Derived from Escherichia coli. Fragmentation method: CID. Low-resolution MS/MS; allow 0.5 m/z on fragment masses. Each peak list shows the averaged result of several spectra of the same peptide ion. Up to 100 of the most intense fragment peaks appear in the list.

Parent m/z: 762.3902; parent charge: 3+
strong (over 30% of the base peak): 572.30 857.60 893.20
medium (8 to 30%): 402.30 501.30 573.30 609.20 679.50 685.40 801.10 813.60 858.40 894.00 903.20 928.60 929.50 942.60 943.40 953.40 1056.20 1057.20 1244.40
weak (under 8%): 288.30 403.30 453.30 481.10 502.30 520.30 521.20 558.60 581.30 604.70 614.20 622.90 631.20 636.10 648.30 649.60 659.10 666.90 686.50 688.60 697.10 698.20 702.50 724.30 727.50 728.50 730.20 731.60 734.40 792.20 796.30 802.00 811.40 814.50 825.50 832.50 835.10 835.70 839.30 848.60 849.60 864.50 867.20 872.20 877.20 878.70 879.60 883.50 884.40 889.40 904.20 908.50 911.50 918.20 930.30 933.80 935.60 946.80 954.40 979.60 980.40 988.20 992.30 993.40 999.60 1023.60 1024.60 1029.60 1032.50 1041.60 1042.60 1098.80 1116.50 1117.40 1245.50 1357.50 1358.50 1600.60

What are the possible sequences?
YFGIGADTQYQLDQIAVNLR
Certainty: 0.99

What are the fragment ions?
857.60 -> b15++, 572.30 -> y5, 893.20 -> b16++, 501.30 -> y4, 942.60 -> b17++, 1056.20 -> b19++, 801.10 -> b14++, 685.40 -> y6, 573.30 -> y5 iso1, 903.20 -> y16++, 928.60 -> y8, 953.40 -> b9, 679.50 -> b12++, 1244.40 -> b11, 402.30 -> y3, 813.60 -> y7, 929.50 -> y8 iso1, 609.20 -> b6, 954.40 -> b9 iso1, 988.20 -> y18++, 1245.50 -> b11 iso1, 502.30 -> y4 iso1, 666.90 -> y11++, 724.30 -> b7, 1116.50 -> b10, 686.50 -> y6 iso1, 1117.40 -> b10 iso1, 1041.60 -> y9, 814.50 -> y7 iso1, 481.10 -> b4, 1357.50 -> b12, 288.30 -> y2, 1600.60 -> b14, 1358.50 -> b12 iso1, 1023.60 -> y9-H2O, 403.30 -> y3 iso1

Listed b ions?
b4, b6, b7, b9, b10, b11, b12, b14, b15, b16, b17 and b19.